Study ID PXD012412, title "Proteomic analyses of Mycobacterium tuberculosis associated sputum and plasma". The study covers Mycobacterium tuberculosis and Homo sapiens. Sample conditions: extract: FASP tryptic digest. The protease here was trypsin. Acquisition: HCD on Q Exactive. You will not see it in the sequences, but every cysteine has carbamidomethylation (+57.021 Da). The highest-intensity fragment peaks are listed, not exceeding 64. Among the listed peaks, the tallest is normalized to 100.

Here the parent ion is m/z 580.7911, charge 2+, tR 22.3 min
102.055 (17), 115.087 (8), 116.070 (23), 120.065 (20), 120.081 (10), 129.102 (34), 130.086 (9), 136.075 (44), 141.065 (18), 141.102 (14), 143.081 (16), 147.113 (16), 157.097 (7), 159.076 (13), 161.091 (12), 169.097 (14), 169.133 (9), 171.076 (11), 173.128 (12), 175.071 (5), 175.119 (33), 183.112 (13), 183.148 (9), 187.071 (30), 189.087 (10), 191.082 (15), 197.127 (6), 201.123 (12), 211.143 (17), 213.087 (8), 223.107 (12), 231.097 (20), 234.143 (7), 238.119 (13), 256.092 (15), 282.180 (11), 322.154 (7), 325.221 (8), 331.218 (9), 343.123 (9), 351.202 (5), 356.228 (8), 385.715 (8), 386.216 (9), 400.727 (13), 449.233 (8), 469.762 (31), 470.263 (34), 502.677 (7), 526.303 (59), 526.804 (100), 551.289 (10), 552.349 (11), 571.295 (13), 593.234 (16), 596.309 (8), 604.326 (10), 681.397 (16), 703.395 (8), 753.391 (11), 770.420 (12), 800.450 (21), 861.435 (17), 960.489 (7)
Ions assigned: 120.065 = y1 +T, 604.326 = y6, 703.395 = y7 +V, 800.450 = y8 +P, 400.727 = y8²⁺, 187.071 = b2 +AD, 102.055 = y1-H2O, 231.097 = y2-H2O, 256.092 = b3-H2O, 343.123 = b4-H2O, 159.076 = a2
What it could be:
  ADSSPVKAGVET: highly likely
Modified residues: none; Formula: C48H81N13O20; Share of listed intensity explained: 17%; Backbone bonds with an ion: 5 of 11; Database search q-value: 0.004; Neutral mass: 1159.568 Da; Termini: one end was not made by the enzyme